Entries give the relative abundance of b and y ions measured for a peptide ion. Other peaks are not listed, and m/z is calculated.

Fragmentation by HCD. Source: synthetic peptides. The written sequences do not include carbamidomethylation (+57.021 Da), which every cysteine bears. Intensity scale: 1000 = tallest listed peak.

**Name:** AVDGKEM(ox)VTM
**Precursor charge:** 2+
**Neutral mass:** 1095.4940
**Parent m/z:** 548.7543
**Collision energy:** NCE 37
#Product m/z, Abund, ion
150.058, 1000, y(1)
171.113, 950, b(2)
251.106, 910, y(2)
286.140, 140, b(3)
343.161, 40, b(4)
471.256, 100, b(5)
497.210, 40, y(4)
513.236, 420, y(9)++
600.299, 200, b(6)
626.252, 30, y(5)
747.334, 390, b(7)
811.369, 120, y(7)
846.403, 130, b(8)
926.396, 390, y(8)
947.450, 30, b(9)
//

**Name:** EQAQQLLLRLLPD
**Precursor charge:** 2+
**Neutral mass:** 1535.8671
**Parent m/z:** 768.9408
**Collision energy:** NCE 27
#Product m/z, Abund, ion
231.098, 1000, y(2)
258.108, 100, b(2)
344.182, 90, y(3)
540.812, 360, b(9)++
597.354, 280, b(10)++
613.367, 50, y(5)
653.896, 70, b(11)++
726.451, 70, y(6)
839.535, 110, y(7)
952.619, 70, y(8)
1080.678, 100, y(9)
1193.700, 60, b(10)
1279.773, 120, y(11)
1306.784, 610, b(11)
//

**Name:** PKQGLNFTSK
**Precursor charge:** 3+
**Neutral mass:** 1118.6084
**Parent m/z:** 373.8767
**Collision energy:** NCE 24
#Product m/z, Abund, ion
147.113, 250, y(1)
226.155, 150, b(2)
234.145, 480, y(2)
241.634, 160, y(4)++
262.663, 140, b(5)++
298.656, 60, y(5)++
319.685, 80, b(6)++
335.193, 830, y(3)
354.214, 70, b(3)
393.219, 60, b(7)++
411.235, 80, b(4)
447.738, 40, y(8)++
482.261, 1000, y(4)
487.259, 50, b(9)++
511.785, 560, y(9)++
524.319, 200, b(5)
596.304, 740, y(5)
638.362, 130, b(6)
766.409, 80, y(7)
785.430, 20, b(7)
894.468, 20, y(8)
//

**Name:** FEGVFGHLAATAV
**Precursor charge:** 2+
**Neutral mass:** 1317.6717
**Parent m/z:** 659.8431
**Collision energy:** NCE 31
#Product m/z, Abund, ion
118.086, 360, y(1)
189.123, 780, y(2)
277.118, 1000, b(2)
334.140, 710, b(3)
433.208, 280, b(4)
479.743, 280, b(9)++
774.357, 140, b(7)
887.441, 270, b(8)
958.478, 390, b(9)
1029.515, 430, b(10)
1042.568, 310, y(11)
1130.563, 170, b(11)
//

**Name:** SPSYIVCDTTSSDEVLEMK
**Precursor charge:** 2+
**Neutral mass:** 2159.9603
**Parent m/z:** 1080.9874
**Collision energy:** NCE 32
#Product m/z, Abund, ion
147.113, 160, y(1)
185.092, 320, b(2)
272.124, 340, b(3)
278.153, 340, y(2)
407.196, 600, y(3)
435.187, 750, b(4)
520.280, 970, y(4)
548.271, 700, b(5)
619.348, 330, y(5)
647.340, 250, b(6)
748.391, 260, y(6)
757.821, 40, y(13)++
807.371, 60, b(7)
863.418, 120, y(7)
922.398, 60, b(8)
950.450, 220, y(8)
1037.482, 400, y(9)
1138.530, 270, y(10)
1239.577, 360, y(11)
1354.604, 400, y(12)
1514.635, 1000, y(13)
1613.703, 910, y(14)
1726.787, 210, y(15)
//